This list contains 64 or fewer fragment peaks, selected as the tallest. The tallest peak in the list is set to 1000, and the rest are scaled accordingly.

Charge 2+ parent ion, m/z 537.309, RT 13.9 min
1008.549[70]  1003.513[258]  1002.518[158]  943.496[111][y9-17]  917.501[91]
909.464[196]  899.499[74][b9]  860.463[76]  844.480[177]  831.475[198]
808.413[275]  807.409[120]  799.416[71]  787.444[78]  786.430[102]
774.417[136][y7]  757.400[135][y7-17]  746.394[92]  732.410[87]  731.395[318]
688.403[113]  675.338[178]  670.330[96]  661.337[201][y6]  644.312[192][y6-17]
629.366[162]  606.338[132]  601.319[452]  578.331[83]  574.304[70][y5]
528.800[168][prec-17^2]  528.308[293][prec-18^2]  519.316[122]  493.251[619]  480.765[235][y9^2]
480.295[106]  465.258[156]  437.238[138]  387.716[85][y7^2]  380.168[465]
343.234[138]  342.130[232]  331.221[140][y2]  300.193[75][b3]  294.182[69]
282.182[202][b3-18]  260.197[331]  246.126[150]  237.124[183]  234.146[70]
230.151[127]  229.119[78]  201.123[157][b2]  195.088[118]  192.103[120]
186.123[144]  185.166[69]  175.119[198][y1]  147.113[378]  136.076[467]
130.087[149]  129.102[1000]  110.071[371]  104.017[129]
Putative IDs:
* ISVLSGGERR | secure
Modified residues: none | Explained intensity: 21% | Bonds covered: 7 of 9 | Protein's organism: Cellulophaga lytica | Neutral mass: 1072.603 Da | Residues the ladder does not order: G6-E8
Another precursor seems to contribute: HGGQIISEGKPEDLK/3 at m/z 536.62, with y1 147.113, b2 195.088, y2 260.197, b4 380.168, b5 493.251, y5 601.319, b6 606.338, y9 1002.518

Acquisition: Species in the dataset: Cellulophaga lytica and Pseudosulfitobacter pseudonitzschiae. Sample conditions: material: cells from agar colonies; medium: RMAR agar (1.2% agar). Protease for the digest: trypsin. Data were collected with HCD fragmentation on Orbitrap Exploris 480.